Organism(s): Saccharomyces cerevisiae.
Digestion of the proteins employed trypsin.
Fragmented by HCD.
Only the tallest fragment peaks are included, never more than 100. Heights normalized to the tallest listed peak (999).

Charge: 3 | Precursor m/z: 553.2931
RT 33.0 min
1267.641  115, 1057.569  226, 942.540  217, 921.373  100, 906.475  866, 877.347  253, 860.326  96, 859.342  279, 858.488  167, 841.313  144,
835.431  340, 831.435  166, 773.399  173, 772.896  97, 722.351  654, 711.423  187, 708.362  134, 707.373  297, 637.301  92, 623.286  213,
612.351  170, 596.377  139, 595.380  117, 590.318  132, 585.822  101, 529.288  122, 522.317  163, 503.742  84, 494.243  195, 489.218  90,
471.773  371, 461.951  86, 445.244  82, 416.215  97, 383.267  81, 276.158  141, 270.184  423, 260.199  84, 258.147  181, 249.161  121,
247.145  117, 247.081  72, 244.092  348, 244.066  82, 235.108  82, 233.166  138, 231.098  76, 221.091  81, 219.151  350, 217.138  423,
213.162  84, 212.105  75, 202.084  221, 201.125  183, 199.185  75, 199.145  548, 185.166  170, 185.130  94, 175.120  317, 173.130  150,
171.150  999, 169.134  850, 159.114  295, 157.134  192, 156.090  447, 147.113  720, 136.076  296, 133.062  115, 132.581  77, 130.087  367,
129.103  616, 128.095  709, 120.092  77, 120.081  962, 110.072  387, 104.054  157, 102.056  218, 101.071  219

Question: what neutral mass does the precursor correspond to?
That works out to 1656.857 Da: (m/z − 1.00728) × 3.

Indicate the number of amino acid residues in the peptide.
It contains 14 residues.

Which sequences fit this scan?
  LMDQIN(+0.98)SRPNVLEK [0.99]

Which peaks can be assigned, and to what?
147.113 y1; 276.158 y2; 942.540 y8; 471.773 y8 2+; 1057.569 y9; 529.288 y9 2+; 707.373 y12 2+; 772.896 y13 2+; 129.103 y1-H2O; 130.087 y1-NH3; 258.147 y2-H2O; 217.138 a2; 101.071 Q immonium; 102.056 E immonium; 104.054 M immonium; 773.399 y13 2+ isotope

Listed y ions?
y1, y2, y8, y9, y12 and y13.